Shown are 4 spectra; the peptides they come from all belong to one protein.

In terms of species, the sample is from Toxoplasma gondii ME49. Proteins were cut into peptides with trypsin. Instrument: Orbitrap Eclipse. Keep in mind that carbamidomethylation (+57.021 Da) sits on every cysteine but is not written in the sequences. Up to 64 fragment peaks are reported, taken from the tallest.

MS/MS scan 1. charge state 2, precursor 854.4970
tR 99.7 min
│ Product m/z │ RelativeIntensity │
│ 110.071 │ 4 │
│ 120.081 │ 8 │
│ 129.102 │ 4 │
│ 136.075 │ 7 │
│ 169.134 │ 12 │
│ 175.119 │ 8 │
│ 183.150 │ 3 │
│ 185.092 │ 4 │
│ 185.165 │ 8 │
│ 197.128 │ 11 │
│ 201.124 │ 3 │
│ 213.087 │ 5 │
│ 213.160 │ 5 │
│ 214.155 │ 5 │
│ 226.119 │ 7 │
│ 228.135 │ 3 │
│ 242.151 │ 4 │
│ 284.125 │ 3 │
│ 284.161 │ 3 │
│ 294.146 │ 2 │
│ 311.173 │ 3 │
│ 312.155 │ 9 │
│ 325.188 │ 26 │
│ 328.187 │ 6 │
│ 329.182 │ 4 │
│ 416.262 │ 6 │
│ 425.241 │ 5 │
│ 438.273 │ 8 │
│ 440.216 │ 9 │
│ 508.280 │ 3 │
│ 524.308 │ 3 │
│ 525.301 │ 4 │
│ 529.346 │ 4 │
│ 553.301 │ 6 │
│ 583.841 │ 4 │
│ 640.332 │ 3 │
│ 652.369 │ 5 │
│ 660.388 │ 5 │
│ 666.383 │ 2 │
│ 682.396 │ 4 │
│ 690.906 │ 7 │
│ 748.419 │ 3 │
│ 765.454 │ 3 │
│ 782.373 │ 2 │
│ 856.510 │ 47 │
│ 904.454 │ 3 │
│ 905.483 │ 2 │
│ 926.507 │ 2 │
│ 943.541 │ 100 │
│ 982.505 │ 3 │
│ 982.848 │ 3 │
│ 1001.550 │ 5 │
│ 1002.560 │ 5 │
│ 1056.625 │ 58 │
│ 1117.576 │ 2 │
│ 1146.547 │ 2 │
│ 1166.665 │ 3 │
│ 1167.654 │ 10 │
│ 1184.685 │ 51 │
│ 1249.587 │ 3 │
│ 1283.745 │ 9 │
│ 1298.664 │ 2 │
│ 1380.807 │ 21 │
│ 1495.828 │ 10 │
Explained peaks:
  943.541 y(8)
  1056.625 y(9)
  1184.685 y(10)
  856.510 y(7)
  325.188 int(PVQ)
  1380.807 y(12)
  169.134 int(PV-CO)
  197.128 int(PV)
  1495.828 y(13)
  1167.654 y(10)-NH3
  440.216 int(DPVQ)
  312.155 int(VDP)
  1283.745 y(11)
  438.273 int(PVQI)
  175.119 y(1)
  185.165 a(2)
  690.906 y(12)++
  328.187 b(3)
  416.262 y(3)
  213.087 int(DP)
  213.160 b(2)
  652.369 b(6)
  214.155 int(QI-CO)
  660.388 y(5)
  425.241 b(4)
  682.396 y(12)-NH3++
  185.092 int(SP)
  529.346 y(4)
  583.841 y(10)-H2O++
  242.151 int(QI)
  329.182 int(QIS)
  525.301 int(PVQIS)
  765.454 b(7)
  524.308 b(5)
  201.124 int(IS)
  284.161 int(SPV)
  228.135 int(VQ)
  748.419 y(13)++
  311.173 int(QIS-H2O)
  1166.665 y(10)-H2O
  926.507 y(8)-NH3
Sequence: LVDPVQISPVMILQR
ID confidence: 0.99

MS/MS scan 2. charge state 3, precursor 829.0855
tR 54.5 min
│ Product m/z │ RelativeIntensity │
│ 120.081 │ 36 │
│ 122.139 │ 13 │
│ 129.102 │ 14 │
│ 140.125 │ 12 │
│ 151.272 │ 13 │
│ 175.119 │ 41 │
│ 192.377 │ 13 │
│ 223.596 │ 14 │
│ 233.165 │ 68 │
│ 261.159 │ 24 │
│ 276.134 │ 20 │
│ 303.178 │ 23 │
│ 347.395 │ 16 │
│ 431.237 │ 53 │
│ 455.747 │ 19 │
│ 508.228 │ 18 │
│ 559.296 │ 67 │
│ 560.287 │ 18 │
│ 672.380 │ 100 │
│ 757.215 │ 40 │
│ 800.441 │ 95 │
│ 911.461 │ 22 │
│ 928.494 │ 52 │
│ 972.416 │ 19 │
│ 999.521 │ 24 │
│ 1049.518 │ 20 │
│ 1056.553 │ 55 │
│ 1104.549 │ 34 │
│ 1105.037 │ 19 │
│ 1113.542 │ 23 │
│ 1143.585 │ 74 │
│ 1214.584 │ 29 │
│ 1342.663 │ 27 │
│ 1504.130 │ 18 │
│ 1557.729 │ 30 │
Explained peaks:
  672.380 y(5)
  800.441 y(6)
  1143.585 y(10)
  233.165 a(2)
  559.296 y(4)
  1056.553 y(9)
  431.237 y(3)
  928.494 y(7)
  175.119 y(1)
  120.081 F immonium
  1104.549 y(20)-NH3++
  1557.729 b(15)
  1214.584 b(11)
  1342.663 b(12)
  999.521 y(8)
  261.159 b(2)
  303.178 y(2)
  911.461 y(7)-NH3
  276.134 int(FQ)
Sequence: LFQSVAHTCLGQSGAQQLQQQR
ID confidence: 0.99

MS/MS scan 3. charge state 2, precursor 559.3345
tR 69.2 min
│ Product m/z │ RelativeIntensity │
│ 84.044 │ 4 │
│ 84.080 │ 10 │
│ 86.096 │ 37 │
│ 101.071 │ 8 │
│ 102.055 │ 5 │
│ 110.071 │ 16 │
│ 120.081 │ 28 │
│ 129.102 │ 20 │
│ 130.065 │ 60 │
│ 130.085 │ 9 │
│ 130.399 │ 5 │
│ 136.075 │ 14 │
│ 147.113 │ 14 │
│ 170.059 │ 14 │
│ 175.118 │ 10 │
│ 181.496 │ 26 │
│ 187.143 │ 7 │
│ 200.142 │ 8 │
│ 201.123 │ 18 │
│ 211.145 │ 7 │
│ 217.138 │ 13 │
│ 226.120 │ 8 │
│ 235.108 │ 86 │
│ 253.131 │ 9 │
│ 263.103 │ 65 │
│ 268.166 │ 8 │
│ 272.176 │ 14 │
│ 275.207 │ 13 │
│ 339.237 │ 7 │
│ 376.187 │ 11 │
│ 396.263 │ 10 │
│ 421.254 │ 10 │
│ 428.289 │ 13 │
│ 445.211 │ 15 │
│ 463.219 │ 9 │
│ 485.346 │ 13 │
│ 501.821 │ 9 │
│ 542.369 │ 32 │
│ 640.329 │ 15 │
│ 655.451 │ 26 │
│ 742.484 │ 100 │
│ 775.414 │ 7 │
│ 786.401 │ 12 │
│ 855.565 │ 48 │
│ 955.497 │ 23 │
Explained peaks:
  742.484 y(7)
  235.108 a(2)
  263.103 b(2)
  855.565 y(8)
  86.096 L/I immonium
  542.369 y(5)
  120.081 F immonium
  655.451 y(6)
  129.102 y(1)-H2O
  201.123 int(LS)
  445.211 b(4)-H2O
  147.113 y(1)
  485.346 y(4)
  428.289 y(8)++
  275.207 y(2)
  376.187 b(3)
  84.080 K-NH3 immonium
  396.263 int(GPLK)
  501.821 y(9)++
  463.219 b(4)
  130.085 y(1)-NH3
  268.166 int(IGP)
  211.145 int(PL)
  339.237 int(PLK)
Sequence: DFLSIGPLKK
ID confidence: 0.99

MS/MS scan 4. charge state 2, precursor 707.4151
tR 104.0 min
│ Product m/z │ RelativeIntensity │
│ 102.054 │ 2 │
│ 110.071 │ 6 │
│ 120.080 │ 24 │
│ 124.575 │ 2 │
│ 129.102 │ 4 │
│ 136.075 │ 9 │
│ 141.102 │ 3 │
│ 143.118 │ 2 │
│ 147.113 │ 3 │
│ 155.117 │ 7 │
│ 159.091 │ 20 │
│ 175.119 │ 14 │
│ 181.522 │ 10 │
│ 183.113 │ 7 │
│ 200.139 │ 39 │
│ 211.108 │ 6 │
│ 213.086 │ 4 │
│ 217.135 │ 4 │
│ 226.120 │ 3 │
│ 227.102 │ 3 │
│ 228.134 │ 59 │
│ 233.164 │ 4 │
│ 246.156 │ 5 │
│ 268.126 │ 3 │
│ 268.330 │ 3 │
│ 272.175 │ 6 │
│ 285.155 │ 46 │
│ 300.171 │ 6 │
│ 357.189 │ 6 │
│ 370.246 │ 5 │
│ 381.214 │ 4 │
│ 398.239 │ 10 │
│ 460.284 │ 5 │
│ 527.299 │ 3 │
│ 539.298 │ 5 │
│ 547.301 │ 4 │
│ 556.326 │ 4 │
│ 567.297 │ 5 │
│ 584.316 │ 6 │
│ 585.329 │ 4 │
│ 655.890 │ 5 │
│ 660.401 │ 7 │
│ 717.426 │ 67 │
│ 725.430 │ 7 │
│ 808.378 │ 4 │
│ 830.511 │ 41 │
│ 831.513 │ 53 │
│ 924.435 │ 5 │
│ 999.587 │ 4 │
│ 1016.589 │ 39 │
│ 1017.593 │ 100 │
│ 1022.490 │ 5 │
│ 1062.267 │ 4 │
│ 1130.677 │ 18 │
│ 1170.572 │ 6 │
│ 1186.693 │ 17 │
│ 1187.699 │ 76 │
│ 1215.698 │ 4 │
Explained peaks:
  717.426 y(7)
  228.134 b(2)
  285.155 b(3)
  830.511 y(8)
  1016.589 y(9)
  200.139 a(2)
  159.091 W immonium
  1186.693 y(11)
  175.119 y(1)
  398.239 b(4)
  660.401 y(6)
  584.316 b(5)
  300.171 int(LW)
  211.108 b(2)-NH3
  357.189 int(GLW)
  272.175 int(LW-CO)
  567.297 b(5)-NH3
  246.156 y(2)
  460.284 y(4)
  370.246 a(4)
  381.214 b(4)-NH3
  556.326 a(5)
  268.126 b(3)-NH3
Sequence: NLGLWLGSITLAR
ID confidence: 0.99

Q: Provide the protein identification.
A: CCR4-Not complex component, Not1 protein (TGME49_291140, S8F3L0).